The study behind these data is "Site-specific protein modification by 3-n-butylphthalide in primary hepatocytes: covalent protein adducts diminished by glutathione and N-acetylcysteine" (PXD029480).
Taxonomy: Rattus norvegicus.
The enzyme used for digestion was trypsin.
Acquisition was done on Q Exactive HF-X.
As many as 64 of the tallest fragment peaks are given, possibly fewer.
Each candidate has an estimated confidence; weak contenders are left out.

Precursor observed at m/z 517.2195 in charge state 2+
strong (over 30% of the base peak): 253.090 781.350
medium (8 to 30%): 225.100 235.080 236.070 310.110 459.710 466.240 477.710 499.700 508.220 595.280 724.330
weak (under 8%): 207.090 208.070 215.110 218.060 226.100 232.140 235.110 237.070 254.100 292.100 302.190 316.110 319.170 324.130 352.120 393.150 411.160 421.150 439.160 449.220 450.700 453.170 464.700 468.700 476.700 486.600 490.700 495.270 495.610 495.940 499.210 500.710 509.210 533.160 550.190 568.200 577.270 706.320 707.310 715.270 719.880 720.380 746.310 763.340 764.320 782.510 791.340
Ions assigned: 781.350 [y7], 253.090 [b2], 225.100 [a2], 459.710 [y8 2+], 595.280 [y5], 724.330 [y6], 466.240 [y4], 235.080 [b2-H2O], 310.110 [b3], 508.220 [precursor-H2O 2+], 292.100 [b3-H2O], 319.170 [y3], 763.340 [y7-H2O], 439.160 [b4], 568.200 [b5], 764.320 [y7-NH3], 577.270 [y5-H2O], 232.140 [y2], 550.190 [b5-H2O], 449.220 [y4-NH3], 215.110 [y2-NH3], 324.130 [internal HGE], 706.320 [y6-H2O], 450.700 [y8-H2O 2+], 421.150 [b4-H2O], 411.160 [a4], 707.310 [y6-NH3], 715.270 [b6], 453.170 [internal HGEE]
Putative peptide: DHGEEFSGR (99%)
Modifications: none
Chemical formula: C42H60N14O17
Precursor error: -1.6 ppm
Share of listed intensity explained: 75%
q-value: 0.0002
Protein: Cytochrome P450 2C13, male-specific (Cyp2c13, P20814)
Location: 89-97
Organism: Rattus norvegicus
Peptide ends: one end was not made by the enzyme
Order taken from the database: G8-R9